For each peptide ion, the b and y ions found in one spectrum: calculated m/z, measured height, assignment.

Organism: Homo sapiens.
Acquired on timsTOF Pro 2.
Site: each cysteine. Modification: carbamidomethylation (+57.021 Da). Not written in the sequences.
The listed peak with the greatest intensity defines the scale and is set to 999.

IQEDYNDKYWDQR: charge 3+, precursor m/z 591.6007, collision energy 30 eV
303.178 431 y2
562.760 389 y8++
604.284 221 y4
644.291 242 y9++
766.326 999 y11++
767.347 620 y5
1010.469 326 y7
1124.512 379 y8
1287.575 221 y9
1402.602 116 y10

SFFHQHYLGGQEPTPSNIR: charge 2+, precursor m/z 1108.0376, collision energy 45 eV
519.235 270 b4
586.331 999 y5
647.294 471 b5
687.378 112 y6
784.431 123 y7
913.474 674 y8
947.416 123 b7
1431.644 483 b12
1568.782 123 y14
1629.745 135 b14

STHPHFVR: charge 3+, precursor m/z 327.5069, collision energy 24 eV
274.187 562 y2
326.146 539 b3
354.167 448 b6++
421.256 241 y3
558.315 390 y4
655.367 999 y5

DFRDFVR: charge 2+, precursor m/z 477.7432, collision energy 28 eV
274.187 231 y2
419.204 326 b3
421.256 999 y3
534.231 641 b4
536.283 568 y4
681.299 389 b5
780.367 116 b6

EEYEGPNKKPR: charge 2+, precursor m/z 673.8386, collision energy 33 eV
259.092 999 b2
272.172 526 y2
551.198 175 b4
642.405 981 y5
739.457 175 y6
796.479 789 y7
925.521 841 y8
1075.505 228 b9
1088.585 403 y9

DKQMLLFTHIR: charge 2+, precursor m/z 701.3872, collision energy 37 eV
244.129 317 b2
288.203 317 y2
372.188 776 b3
425.262 294 y3
503.228 599 b4
526.310 447 y4
616.312 447 b5
673.378 999 y5
729.396 341 b6
786.462 552 y6
899.546 341 y7
1030.587 646 y8
1158.645 964 y9
1227.655 118 b10

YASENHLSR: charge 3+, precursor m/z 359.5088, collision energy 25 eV
262.151 999 y2
313.672 604 y5++
375.235 651 y3
512.294 674 y4
626.337 279 y5
755.379 883 y6
842.411 232 y7

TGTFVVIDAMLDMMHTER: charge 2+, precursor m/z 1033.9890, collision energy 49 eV
260.124 484 b3
405.209 182 y3
407.193 643 b4
506.261 999 b5
542.268 492 y4
605.329 741 b6
673.309 386 y5
718.413 91 b7
804.349 772 y6
904.477 197 b9
919.376 280 y7
1032.460 83 y8
1035.518 288 b10
1148.602 166 b11
1163.501 189 y9
1234.538 159 y10
1349.565 272 y11
1462.649 220 y12
1561.717 91 y13
1660.786 318 y14
1662.769 174 b15

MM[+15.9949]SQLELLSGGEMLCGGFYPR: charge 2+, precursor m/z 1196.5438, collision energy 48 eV
272.172 822 y2
494.174 986 b4
607.258 253 b5
696.346 367 y6
736.300 493 b6
849.384 999 b7
856.377 126 y7
962.469 152 b8
1049.501 708 b9
1100.502 266 y9
1229.544 164 y10
1286.566 784 y11
1292.586 582 b12
1343.587 278 y12
1423.627 126 b13
1430.619 784 y13
1543.703 645 y14
1656.787 139 y15

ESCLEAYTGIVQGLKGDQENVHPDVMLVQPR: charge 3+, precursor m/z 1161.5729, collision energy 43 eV
490.197 303 b4
596.319 999 y10++
619.239 375 b5
690.276 446 b6
853.340 178 b7
981.497 410 y17++
1066.549 999 y19++
1146.544 375 b21++
1180.113 178 y21++
1215.074 999 b22++
1223.561 357 b11
1265.166 375 y23++
1315.690 606 y24++
1351.620 464 b12
1397.221 856 y25++
1606.274 482 b29++

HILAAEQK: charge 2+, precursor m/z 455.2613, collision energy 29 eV
251.150 639 b2
275.171 999 y2
364.234 475 b3
506.309 410 b5
635.351 180 b6
659.372 688 y6

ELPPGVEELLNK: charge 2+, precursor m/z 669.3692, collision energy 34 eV
243.134 500 b2
261.156 500 y2
340.187 96 b3
374.240 432 y3
487.324 202 y4
593.329 279 b6
616.366 509 y5
722.372 999 b7
745.409 596 y6
844.477 96 y7
851.415 211 b8
901.499 557 y8
998.552 461 y9
1095.604 269 y10